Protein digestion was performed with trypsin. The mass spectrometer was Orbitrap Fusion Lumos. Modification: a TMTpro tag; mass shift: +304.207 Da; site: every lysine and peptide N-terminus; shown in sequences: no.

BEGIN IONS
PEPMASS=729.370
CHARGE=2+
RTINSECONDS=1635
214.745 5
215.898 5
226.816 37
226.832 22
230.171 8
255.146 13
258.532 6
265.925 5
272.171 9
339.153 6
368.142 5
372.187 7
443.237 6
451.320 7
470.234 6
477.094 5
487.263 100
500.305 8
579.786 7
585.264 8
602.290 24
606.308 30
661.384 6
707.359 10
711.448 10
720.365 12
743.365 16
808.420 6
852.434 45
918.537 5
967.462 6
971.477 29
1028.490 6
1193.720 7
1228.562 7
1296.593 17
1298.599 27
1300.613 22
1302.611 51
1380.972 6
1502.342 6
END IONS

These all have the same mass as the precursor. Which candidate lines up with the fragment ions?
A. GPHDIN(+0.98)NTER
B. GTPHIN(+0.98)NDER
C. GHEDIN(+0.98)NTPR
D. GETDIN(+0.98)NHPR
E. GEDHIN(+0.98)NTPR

Candidate E: GEDHIN(+0.98)NTPR. Number of matched b and y ions: 0 for A, 0 for B, 5 for C, 3 for D and 8 for E.

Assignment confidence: almost certain, 99%
Peak annotations: {"y2": 272.171, "y4": 487.263, "y5": 602.290, "y7": 852.434, "y8": 967.462, "b3": 606.308, "b4": 743.365, "b6": 971.477, "y2-NH3": 255.146, "y4-NH3": 470.234, "y5-NH3": 585.264, "precursor-H2O^2+": 720.365}